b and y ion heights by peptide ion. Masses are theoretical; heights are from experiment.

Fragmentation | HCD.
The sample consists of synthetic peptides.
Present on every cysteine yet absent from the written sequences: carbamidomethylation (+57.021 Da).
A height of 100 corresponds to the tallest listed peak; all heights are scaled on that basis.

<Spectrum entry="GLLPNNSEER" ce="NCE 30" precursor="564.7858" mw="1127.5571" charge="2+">
<peaks>
  <p mz="845.375" height="100" ann="y(7)"/>
  <p mz="423.191" height="91" ann="y(7)^2"/>
  <p mz="479.733" height="18" ann="y(8)^2"/>
  <p mz="171.113" height="15" ann="b(2)"/>
  <p mz="748.322" height="12" ann="y(6)"/>
  <p mz="284.197" height="8" ann="b(3)"/>
  <p mz="634.279" height="7" ann="y(5)"/>
  <p mz="958.459" height="5" ann="y(8)"/>
  <p mz="304.162" height="4" ann="y(2)"/>
  <p mz="520.236" height="3" ann="y(4)"/>
  <p mz="175.119" height="2" ann="y(1)"/>
  <p mz="433.204" height="1" ann="y(3)"/>
</peaks>
</Spectrum>

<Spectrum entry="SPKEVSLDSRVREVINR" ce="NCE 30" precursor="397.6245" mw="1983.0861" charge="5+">
<peaks>
  <p mz="376.891" height="100" ann="y(9)^3"/>
  <p mz="481.939" height="85" ann="y(12)^3"/>
  <p mz="452.928" height="27" ann="y(11)^3"/>
  <p mz="557.976" height="21" ann="y(14)^3"/>
  <p mz="415.234" height="16" ann="y(10)^3"/>
  <p mz="600.674" height="13" ann="y(15)^3"/>
  <p mz="442.230" height="13" ann="b(4)"/>
  <p mz="514.962" height="11" ann="y(13)^3"/>
  <p mz="175.119" height="4" ann="y(1)"/>
  <p mz="157.097" height="4" ann="b(3)^2"/>
  <p mz="541.298" height="4" ann="b(5)"/>
  <p mz="313.187" height="3" ann="b(3)"/>
  <p mz="371.211" height="3" ann="b(7)^2"/>
  <p mz="402.246" height="3" ann="y(3)"/>
  <p mz="185.092" height="2" ann="b(2)"/>
  <p mz="501.314" height="2" ann="y(4)"/>
  <p mz="564.833" height="2" ann="y(9)^2"/>
  <p mz="221.618" height="2" ann="b(4)^2"/>
  <p mz="628.330" height="2" ann="b(6)"/>
  <p mz="443.267" height="2" ann="y(7)^2"/>
  <p mz="289.162" height="2" ann="y(2)"/>
  <p mz="630.357" height="1" ann="y(5)"/>
  <p mz="622.347" height="1" ann="y(10)^2"/>
  <p mz="314.669" height="1" ann="b(6)^2"/>
  <p mz="393.733" height="1" ann="y(6)^2"/>
  <p mz="528.290" height="1" ann="b(14)^3"/>
  <p mz="271.153" height="1" ann="b(5)^2"/>
  <p mz="722.405" height="1" ann="y(12)^2"/>
  <p mz="428.724" height="1" ann="b(8)^2"/>
  <p mz="521.317" height="1" ann="y(8)^2"/>
  <p mz="771.939" height="1" ann="y(13)^2"/>
  <p mz="741.414" height="1" ann="b(7)"/>
  <p mz="347.881" height="1" ann="y(8)^3"/>
</peaks>
</Spectrum>

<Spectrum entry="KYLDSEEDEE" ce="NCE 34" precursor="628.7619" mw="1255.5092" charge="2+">
<peaks>
  <p mz="148.060" height="100" ann="y(1)"/>
  <p mz="980.421" height="31" ann="b(8)"/>
  <p mz="405.250" height="24" ann="b(3)"/>
  <p mz="520.277" height="22" ann="b(4)"/>
  <p mz="736.351" height="15" ann="b(6)"/>
  <p mz="865.394" height="12" ann="b(7)"/>
  <p mz="1109.463" height="9" ann="b(9)"/>
  <p mz="292.166" height="8" ann="b(2)"/>
  <p mz="607.309" height="6" ann="b(5)"/>
  <p mz="277.103" height="6" ann="y(2)"/>
  <p mz="392.130" height="3" ann="y(3)"/>
  <p mz="521.173" height="1" ann="y(4)"/>
  <p mz="490.714" height="1" ann="b(8)^2"/>
  <p mz="368.679" height="1" ann="b(6)^2"/>
</peaks>
</Spectrum>

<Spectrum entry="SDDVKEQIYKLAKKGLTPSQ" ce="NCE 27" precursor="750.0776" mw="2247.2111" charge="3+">
<peaks>
  <p mz="331.161" height="100" ann="y(3)"/>
  <p mz="147.076" height="60" ann="y(1)"/>
  <p mz="959.536" height="57" ann="b(17)^2"/>
  <p mz="318.093" height="47" ann="b(3)"/>
  <p mz="916.536" height="27" ann="y(16)^2"/>
  <p mz="852.488" height="20" ann="y(15)^2"/>
  <p mz="234.108" height="19" ann="y(2)"/>
  <p mz="929.541" height="18" ann="y(9)"/>
  <p mz="1042.625" height="17" ann="y(10)"/>
  <p mz="432.209" height="15" ann="y(4)"/>
  <p mz="1051.578" height="15" ann="b(19)^2"/>
  <p mz="858.504" height="14" ann="y(8)"/>
  <p mz="909.012" height="14" ann="b(16)^2"/>
  <p mz="660.346" height="13" ann="b(11)^2"/>
  <p mz="915.442" height="12" ann="b(8)"/>
  <p mz="417.162" height="12" ann="b(4)"/>
  <p mz="730.409" height="11" ann="y(7)"/>
  <p mz="203.066" height="11" ann="b(2)"/>
  <p mz="1078.505" height="9" ann="b(9)"/>
  <p mz="802.358" height="8" ann="b(7)"/>
  <p mz="521.816" height="7" ann="y(10)^2"/>
  <p mz="823.959" height="7" ann="b(14)^2"/>
  <p mz="695.864" height="7" ann="b(12)^2"/>
  <p mz="787.967" height="7" ann="y(14)^2"/>
  <p mz="585.864" height="7" ann="y(11)^2"/>
  <p mz="674.299" height="6" ann="b(6)"/>
  <p mz="759.912" height="6" ann="b(13)^2"/>
  <p mz="667.396" height="6" ann="y(12)^2"/>
  <p mz="966.070" height="5" ann="y(17)^2"/>
  <p mz="1023.583" height="5" ann="y(18)^2"/>
  <p mz="1170.720" height="3" ann="y(11)"/>
  <p mz="1206.600" height="3" ann="b(10)"/>
  <p mz="723.938" height="2" ann="y(13)^2"/>
  <p mz="602.314" height="2" ann="y(6)"/>
  <p mz="603.804" height="2" ann="b(10)^2"/>
  <p mz="545.257" height="2" ann="b(5)"/>
  <p mz="1008.062" height="2" ann="b(18)^2"/>
  <p mz="1390.721" height="2" ann="b(12)"/>
  <p mz="1319.684" height="2" ann="b(11)"/>
  <p mz="465.274" height="1" ann="y(9)^2"/>
  <p mz="401.682" height="1" ann="b(7)^2"/>
  <p mz="539.756" height="1" ann="b(9)^2"/>
  <p mz="458.225" height="1" ann="b(8)^2"/>
  <p mz="429.756" height="1" ann="y(8)^2"/>
</peaks>
</Spectrum>

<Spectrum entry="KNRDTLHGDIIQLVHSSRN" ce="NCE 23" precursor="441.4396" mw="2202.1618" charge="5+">
<peaks>
  <p mz="470.752" height="100" ann="y(8)^2"/>
  <p mz="575.802" height="82" ann="b(10)^2"/>
  <p mz="527.294" height="70" ann="y(9)^2"/>
  <p mz="519.260" height="63" ann="b(9)^2"/>
  <p mz="461.746" height="49" ann="b(8)^2"/>
  <p mz="463.226" height="43" ann="y(4)"/>
  <p mz="433.236" height="38" ann="b(7)^2"/>
  <p mz="600.285" height="37" ann="y(5)"/>
  <p mz="300.646" height="36" ann="y(5)^2"/>
  <p mz="406.722" height="32" ann="y(7)^2"/>
  <p mz="632.344" height="30" ann="b(11)^2"/>
  <p mz="346.509" height="29" ann="b(9)^3"/>
  <p mz="583.836" height="21" ann="y(10)^2"/>
  <p mz="514.273" height="18" ann="b(4)"/>
  <p mz="696.373" height="17" ann="b(12)^2"/>
  <p mz="350.180" height="14" ann="y(6)^2"/>
  <p mz="289.159" height="13" ann="b(7)^3"/>
  <p mz="289.162" height="13" ann="y(2)"/>
  <p mz="669.860" height="11" ann="y(12)^2"/>
  <p mz="464.585" height="10" ann="b(12)^3"/>
  <p mz="308.164" height="10" ann="b(5)^2"/>
  <p mz="308.167" height="10" ann="b(8)^3"/>
  <p mz="133.061" height="9" ann="y(1)"/>
  <p mz="699.353" height="8" ann="y(6)"/>
  <p mz="257.640" height="8" ann="b(4)^2"/>
  <p mz="641.349" height="8" ann="y(11)^2"/>
  <p mz="384.204" height="7" ann="b(10)^3"/>
  <p mz="351.865" height="6" ann="y(9)^3"/>
  <p mz="389.560" height="6" ann="y(10)^3"/>
  <p mz="376.194" height="6" ann="y(3)"/>
  <p mz="563.973" height="5" ann="y(15)^3"/>
  <p mz="364.706" height="5" ann="b(6)^2"/>
  <p mz="421.898" height="5" ann="b(11)^3"/>
  <p mz="812.437" height="5" ann="y(7)"/>
  <p mz="427.902" height="4" ann="y(11)^3"/>
  <p mz="752.915" height="4" ann="b(13)^2"/>
</peaks>
</Spectrum>

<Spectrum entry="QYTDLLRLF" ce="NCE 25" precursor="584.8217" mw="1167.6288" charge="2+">
<peaks>
  <p mz="877.514" height="100" ann="y(7)"/>
  <p mz="548.355" height="79" ann="y(4)"/>
  <p mz="435.271" height="54" ann="y(3)"/>
  <p mz="776.466" height="51" ann="y(6)"/>
  <p mz="661.440" height="47" ann="y(5)"/>
  <p mz="292.129" height="25" ann="b(2)"/>
  <p mz="279.170" height="18" ann="y(2)"/>
  <p mz="166.086" height="18" ann="y(1)"/>
  <p mz="1040.578" height="12" ann="y(8)"/>
  <p mz="439.261" height="11" ann="y(7)^2"/>
  <p mz="502.282" height="7" ann="b(8)^2"/>
  <p mz="393.177" height="6" ann="b(3)"/>
  <p mz="890.473" height="4" ann="b(7)"/>
  <p mz="445.740" height="4" ann="b(7)^2"/>
  <p mz="621.288" height="3" ann="b(5)"/>
  <p mz="508.204" height="2" ann="b(4)"/>
  <p mz="520.792" height="2" ann="y(8)^2"/>
  <p mz="1003.557" height="2" ann="b(8)"/>
  <p mz="734.372" height="1" ann="b(6)"/>
  <p mz="331.223" height="1" ann="y(5)^2"/>
  <p mz="388.737" height="1" ann="y(6)^2"/>
</peaks>
</Spectrum>

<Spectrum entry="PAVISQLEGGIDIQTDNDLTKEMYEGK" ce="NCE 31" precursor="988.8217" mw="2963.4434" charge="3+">
<peaks>
  <p mz="268.166" height="100" ann="b(3)"/>
  <p mz="169.097" height="79" ann="b(2)"/>
  <p mz="1292.608" height="32" ann="y(23)^2"/>
  <p mz="381.250" height="30" ann="b(4)"/>
  <p mz="1063.999" height="27" ann="y(19)^2"/>
  <p mz="985.466" height="25" ann="y(8)"/>
  <p mz="204.134" height="24" ann="y(2)"/>
  <p mz="1128.521" height="20" ann="y(20)^2"/>
  <p mz="884.418" height="19" ann="y(7)"/>
  <p mz="596.340" height="19" ann="b(6)"/>
  <p mz="496.240" height="18" ann="y(4)"/>
  <p mz="147.113" height="18" ann="y(1)"/>
  <p mz="1180.621" height="18" ann="b(12)"/>
  <p mz="1543.694" height="17" ann="y(13)"/>
  <p mz="1185.062" height="17" ann="y(21)^2"/>
  <p mz="1327.620" height="11" ann="y(11)"/>
  <p mz="756.323" height="10" ann="y(6)"/>
  <p mz="1349.150" height="9" ann="y(24)^2"/>
  <p mz="709.424" height="8" ann="b(7)"/>
  <p mz="1398.684" height="8" ann="y(25)^2"/>
  <p mz="838.467" height="7" ann="b(8)"/>
  <p mz="950.436" height="7" ann="y(16)^2"/>
  <p mz="627.281" height="6" ann="y(5)"/>
  <p mz="468.282" height="5" ann="b(5)"/>
  <p mz="333.177" height="5" ann="y(3)"/>
</peaks>
</Spectrum>

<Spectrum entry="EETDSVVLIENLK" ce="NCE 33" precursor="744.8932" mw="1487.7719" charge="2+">
<peaks>
  <p mz="828.519" height="100" ann="y(7)"/>
  <p mz="729.451" height="87" ann="y(6)"/>
  <p mz="616.366" height="53" ann="y(5)"/>
  <p mz="503.282" height="51" ann="y(4)"/>
  <p mz="259.092" height="33" ann="b(2)"/>
  <p mz="147.113" height="31" ann="y(1)"/>
  <p mz="374.240" height="31" ann="y(3)"/>
  <p mz="1230.694" height="27" ann="y(11)"/>
  <p mz="927.587" height="26" ann="y(8)"/>
  <p mz="1014.619" height="24" ann="y(9)"/>
  <p mz="1129.646" height="19" ann="y(10)"/>
  <p mz="260.197" height="9" ann="y(2)"/>
  <p mz="360.140" height="5" ann="b(3)"/>
  <p mz="475.167" height="4" ann="b(4)"/>
  <p mz="661.268" height="3" ann="b(6)"/>
  <p mz="562.199" height="3" ann="b(5)"/>
</peaks>
</Spectrum>

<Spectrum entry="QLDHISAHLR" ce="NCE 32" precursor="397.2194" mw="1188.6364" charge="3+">
<peaks>
  <p mz="583.331" height="100" ann="y(5)"/>
  <p mz="288.203" height="45" ann="y(2)"/>
  <p mz="213.135" height="36" ann="y(3)^2"/>
  <p mz="425.262" height="32" ann="y(3)"/>
  <p mz="696.415" height="32" ann="y(6)"/>
  <p mz="175.119" height="30" ann="y(1)"/>
  <p mz="496.299" height="27" ann="y(4)"/>
  <p mz="292.169" height="13" ann="y(5)^2"/>
  <p mz="417.241" height="11" ann="y(7)^2"/>
  <p mz="348.711" height="8" ann="y(6)^2"/>
  <p mz="248.653" height="7" ann="y(4)^2"/>
  <p mz="474.754" height="6" ann="y(8)^2"/>
</peaks>
</Spectrum>

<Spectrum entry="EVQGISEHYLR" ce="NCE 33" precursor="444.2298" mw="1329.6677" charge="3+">
<peaks>
  <p mz="804.400" height="100" ann="y(6)"/>
  <p mz="402.704" height="81" ann="y(6)^2"/>
  <p mz="588.325" height="74" ann="y(4)"/>
  <p mz="451.266" height="66" ann="y(3)"/>
  <p mz="294.666" height="57" ann="y(4)^2"/>
  <p mz="175.119" height="52" ann="y(1)"/>
  <p mz="487.756" height="30" ann="y(8)^2"/>
  <p mz="288.203" height="29" ann="y(2)"/>
  <p mz="717.368" height="25" ann="y(5)"/>
  <p mz="459.246" height="20" ann="y(7)^2"/>
  <p mz="974.505" height="11" ann="y(8)"/>
  <p mz="917.484" height="8" ann="y(7)"/>
  <p mz="359.188" height="7" ann="y(5)^2"/>
  <p mz="229.118" height="6" ann="b(2)"/>
</peaks>
</Spectrum>

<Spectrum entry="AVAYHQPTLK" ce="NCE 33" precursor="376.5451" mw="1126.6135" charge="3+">
<peaks>
  <p mz="147.113" height="100" ann="y(1)"/>
  <p mz="458.297" height="30" ann="y(4)"/>
  <p mz="260.197" height="24" ann="y(2)"/>
  <p mz="171.113" height="20" ann="b(2)"/>
  <p mz="362.211" height="16" ann="y(6)^2"/>
  <p mz="723.415" height="9" ann="y(6)"/>
  <p mz="586.356" height="8" ann="y(5)"/>
</peaks>
</Spectrum>

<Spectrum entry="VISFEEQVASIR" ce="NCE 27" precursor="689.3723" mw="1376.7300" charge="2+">
<peaks>
  <p mz="1165.585" height="100" ann="y(10)"/>
  <p mz="213.160" height="35" ann="b(2)"/>
  <p mz="931.484" height="31" ann="y(8)"/>
  <p mz="802.442" height="27" ann="y(7)"/>
  <p mz="446.272" height="21" ann="y(4)"/>
  <p mz="1078.553" height="21" ann="y(9)"/>
  <p mz="673.399" height="15" ann="y(6)"/>
  <p mz="375.235" height="15" ann="y(3)"/>
  <p mz="932.472" height="13" ann="b(8)"/>
  <p mz="545.341" height="13" ann="y(5)"/>
  <p mz="300.192" height="12" ann="b(3)"/>
  <p mz="175.119" height="5" ann="y(1)"/>
  <p mz="583.296" height="5" ann="y(10)^2"/>
  <p mz="539.780" height="4" ann="y(9)^2"/>
  <p mz="639.838" height="3" ann="y(11)^2"/>
  <p mz="288.203" height="3" ann="y(2)"/>
  <p mz="833.404" height="2" ann="b(7)"/>
  <p mz="576.303" height="2" ann="b(5)"/>
  <p mz="1278.669" height="2" ann="y(11)"/>
  <p mz="466.246" height="2" ann="y(8)^2"/>
  <p mz="1003.509" height="1" ann="b(9)"/>
  <p mz="705.345" height="1" ann="b(6)"/>
</peaks>
</Spectrum>